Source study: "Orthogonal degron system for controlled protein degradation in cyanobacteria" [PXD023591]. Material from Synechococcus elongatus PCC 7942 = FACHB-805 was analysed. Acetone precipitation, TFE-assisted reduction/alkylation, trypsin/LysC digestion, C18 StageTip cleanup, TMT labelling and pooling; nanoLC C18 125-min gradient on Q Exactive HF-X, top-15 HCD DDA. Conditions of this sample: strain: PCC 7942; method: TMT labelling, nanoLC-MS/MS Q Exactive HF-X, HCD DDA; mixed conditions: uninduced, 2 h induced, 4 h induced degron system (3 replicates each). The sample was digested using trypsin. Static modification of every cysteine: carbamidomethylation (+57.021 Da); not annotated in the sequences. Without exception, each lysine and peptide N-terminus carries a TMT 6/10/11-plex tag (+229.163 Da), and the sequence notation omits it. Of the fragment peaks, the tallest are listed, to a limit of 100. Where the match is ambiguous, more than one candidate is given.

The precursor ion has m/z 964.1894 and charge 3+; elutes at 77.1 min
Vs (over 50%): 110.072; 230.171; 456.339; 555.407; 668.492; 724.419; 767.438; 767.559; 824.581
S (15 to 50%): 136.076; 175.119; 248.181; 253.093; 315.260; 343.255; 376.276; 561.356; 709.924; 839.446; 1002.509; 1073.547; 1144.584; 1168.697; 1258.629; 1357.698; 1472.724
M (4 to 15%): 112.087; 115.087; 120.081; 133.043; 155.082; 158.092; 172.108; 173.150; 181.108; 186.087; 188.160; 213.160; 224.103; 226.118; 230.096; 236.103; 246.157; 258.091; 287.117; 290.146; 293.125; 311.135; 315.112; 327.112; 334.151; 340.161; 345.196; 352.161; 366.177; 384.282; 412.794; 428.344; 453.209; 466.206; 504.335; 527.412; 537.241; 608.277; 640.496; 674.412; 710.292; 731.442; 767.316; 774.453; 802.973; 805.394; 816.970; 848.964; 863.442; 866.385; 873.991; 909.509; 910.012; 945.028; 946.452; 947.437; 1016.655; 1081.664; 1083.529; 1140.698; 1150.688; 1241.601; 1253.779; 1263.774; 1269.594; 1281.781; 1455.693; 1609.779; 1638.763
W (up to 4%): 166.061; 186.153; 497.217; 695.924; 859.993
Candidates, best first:
- LLVIVGPCSIHDVNAAYDYGQK | high, 99%
Calculated monoisotopic mass: 2889.5464 Da
Error: -0.0 ppm
Share of listed intensity explained: 81%
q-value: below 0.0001
Protein: Phospho-2-dehydro-3-deoxyheptonate aldolase (SEB0024, Q935X2)
Protein positions: 53-74
Protein's organism: Synechococcus elongatus
Fragment matches:
ion	m/z
whole tag	230.17
immonium H	110.07
b4	668.49
b5	767.56
b3	555.41
y4	724.42
b6	824.58
b12²⁺	767.44
b2	456.34
y1	376.28
y3	561.36
b1	343.26
y9	1258.63
y7	1073.55
HD internal	253.09
y6	1002.51
y5	839.45
y8	1144.58
y11	1472.72
a1	315.26
b9	1168.70
y10	1357.70
b11²⁺	709.92
immonium Y	136.08
b10	1281.78
y12	1609.78
b14²⁺	873.99
y2	504.34
HDVN internal	466.21
b8	1081.66
HDV internal	352.16
b9-H2O	1150.69
GP internal	155.08
b10-H2O	1263.77
b13²⁺	816.97
b15²⁺ 13C	910.01
GPC internal	315.11
a4	640.50
SIHD internal	453.21
a2	428.34
PC internal	258.09
a3	527.41
y12²⁺	805.39
IHD internal	366.18
LV internal	213.16
y9-NH3	1241.60
PC-CO internal	230.10
b15²⁺	909.51
b16²⁺	945.03
a9	1140.70
PCSIHD internal	710.29
a10	1253.78
NA-CO internal	158.09
NA internal	186.09
y11-NH3	1455.69
immonium C(cam)	133.04